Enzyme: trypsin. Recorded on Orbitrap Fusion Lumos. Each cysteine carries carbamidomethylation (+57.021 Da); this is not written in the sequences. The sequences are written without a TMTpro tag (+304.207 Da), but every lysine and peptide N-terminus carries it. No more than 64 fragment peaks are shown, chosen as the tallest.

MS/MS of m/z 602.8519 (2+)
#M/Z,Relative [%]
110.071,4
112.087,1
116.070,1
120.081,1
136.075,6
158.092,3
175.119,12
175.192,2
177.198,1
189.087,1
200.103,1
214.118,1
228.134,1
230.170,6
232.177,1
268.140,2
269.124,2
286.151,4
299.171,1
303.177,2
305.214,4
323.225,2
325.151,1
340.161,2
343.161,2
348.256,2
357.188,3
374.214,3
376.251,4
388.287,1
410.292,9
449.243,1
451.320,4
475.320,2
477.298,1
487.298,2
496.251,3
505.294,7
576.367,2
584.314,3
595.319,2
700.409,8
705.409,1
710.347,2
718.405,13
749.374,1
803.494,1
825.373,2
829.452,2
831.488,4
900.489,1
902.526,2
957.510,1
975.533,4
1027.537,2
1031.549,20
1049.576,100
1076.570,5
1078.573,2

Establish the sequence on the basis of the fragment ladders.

Since the precursor at m/z 602.8519 has charge 2+, its neutral mass is 1203.689 Da.

y ions in order from the C-terminus, measured from water plus a proton (19.018):
y1 175.119: +156.101 = R
y2 303.177: +128.058 = Q
y3 374.214: +71.037 = A
y4 487.298: +113.084 = L/I
y6 700.409: +213.111 = tentatively G + R, or N + V, order unknown
y7 829.452: +129.043 = E
The whole peptide (MH+) lies 375.24 above the last y ion, matching A with the terminal +304.21

b series from the N-terminal end, starting value H+ (1.007):
b1 376.251: +375.244 = A with the terminal +304.21
b2 505.294: +129.043 = E
b4 718.405: +213.111 = tentatively G + R, or N + V, order unknown
b5 831.488: +113.083 = L/I
b6 902.526: +71.038 = A
Between the last b ion and the whole peptide (MH+ - H2O): 284.16 = tentatively Q + R, order unknown

These singly charged ions give only part of the sequence: AE[213.111]LAQR. I and L are not distinguished.

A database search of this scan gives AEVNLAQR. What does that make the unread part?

Gap 213.111 -> VN (213.111)
Total: 1203.690 Da calculated, 1203.689 Da from the precursor.

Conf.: high, 99%
Peaks accounted for: imm R-NH3 (112.087), y1-NH3 (158.092), y1 (175.119), y2-NH3 (286.151), internal NLA (299.171), y2 (303.177), whole tag (305.214), internal EVN-H2O (325.151), internal EVN (343.161), a1 (348.256), y3-NH3 (357.188), y3 (374.214), b1 (376.251), a2 (477.298), y4 (487.298), b2 (505.294), a3 (576.367), y5-NH3 (584.314), y6 (700.409), b4 (718.405), a5 (803.494), y7 (829.452), b5 (831.488), b6 (902.526)